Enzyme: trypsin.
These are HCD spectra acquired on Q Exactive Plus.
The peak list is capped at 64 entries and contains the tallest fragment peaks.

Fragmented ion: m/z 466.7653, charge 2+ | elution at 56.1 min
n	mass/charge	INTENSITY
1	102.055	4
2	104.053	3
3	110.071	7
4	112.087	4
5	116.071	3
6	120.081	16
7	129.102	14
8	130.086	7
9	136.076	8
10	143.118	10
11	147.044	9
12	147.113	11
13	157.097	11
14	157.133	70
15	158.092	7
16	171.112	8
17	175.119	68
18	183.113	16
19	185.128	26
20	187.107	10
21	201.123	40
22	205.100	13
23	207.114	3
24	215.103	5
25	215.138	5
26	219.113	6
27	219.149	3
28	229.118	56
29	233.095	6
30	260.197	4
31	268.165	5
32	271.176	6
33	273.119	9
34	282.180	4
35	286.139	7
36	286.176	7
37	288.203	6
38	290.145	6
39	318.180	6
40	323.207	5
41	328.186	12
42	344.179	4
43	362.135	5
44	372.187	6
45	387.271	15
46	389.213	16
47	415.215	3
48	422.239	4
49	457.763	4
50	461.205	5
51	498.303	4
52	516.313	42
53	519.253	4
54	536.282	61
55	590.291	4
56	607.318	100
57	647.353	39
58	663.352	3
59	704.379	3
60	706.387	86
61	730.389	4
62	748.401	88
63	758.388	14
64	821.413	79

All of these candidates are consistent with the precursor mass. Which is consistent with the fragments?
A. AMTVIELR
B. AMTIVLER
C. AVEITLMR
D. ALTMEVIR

Candidate D, ALTMEVIR.

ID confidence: near certain
What each peak is: 102.055 is imm. E, 104.053 is imm. M, 112.087 is imm. R-NH3, 157.133 is a2+, 158.092 is y1-NH3+, 175.119 is y1+, 185.128 is b2+, 268.165 is b3-H2O+, 271.176 is y2-NH3+, 286.176 is b3+, 288.203 is y2+, 362.135 is int. TME, 387.271 is y3+, 422.239 is y7-H2O++, 457.763 is prec-H2O++, 461.205 is int. TMEV, 498.303 is y4-H2O+, 516.313 is y4+, 647.353 is y5+, 730.389 is y6-H2O+, 748.401 is y6+